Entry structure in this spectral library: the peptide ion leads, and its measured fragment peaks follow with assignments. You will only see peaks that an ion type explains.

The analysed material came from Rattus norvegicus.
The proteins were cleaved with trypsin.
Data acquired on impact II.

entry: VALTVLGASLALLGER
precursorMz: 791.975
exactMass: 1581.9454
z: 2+
Product m/z;relative abundance;label
171.113;8;b2
215.137;12;internal LT
268.164;11;internal ALT-H2O
270.181;6;internal VLG
284.197;18;b3
286.177;7;internal ALT
296.196;8;internal LTV-H2O
314.206;4;internal LTV
361.181;4;y3
367.233;51;b4-H2O
371.225;7;internal TVLG
385.244;25;b4
456.316;5;a5
457.235;3;y4-NH3
466.300;18;b5-H2O
474.263;5;y4
484.305;9;b5
587.345;5;y5
658.388;16;y6
725.450;3;b8
771.469;7;y7
858.503;21;y8
929.540;16;y9
968.537;3;y10-H2O
986.556;100;y10
1099.644;68;y11
1198.708;13;y12
1299.752;7;y13
$$$$
Conf.: 99%

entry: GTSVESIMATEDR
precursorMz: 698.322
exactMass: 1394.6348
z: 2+
Product m/z;relative abundance;label
228.095;45;b3-H2O
288.155;52;internal TSV
417.219;39;internal IMAT
502.223;30;y4-H2O
520.230;51;y4
561.248;26;b6
591.272;25;y5
722.319;87;y6
835.390;79;y7
922.434;100;y8
1051.482;50;y9
$$$$
Conf.: 99%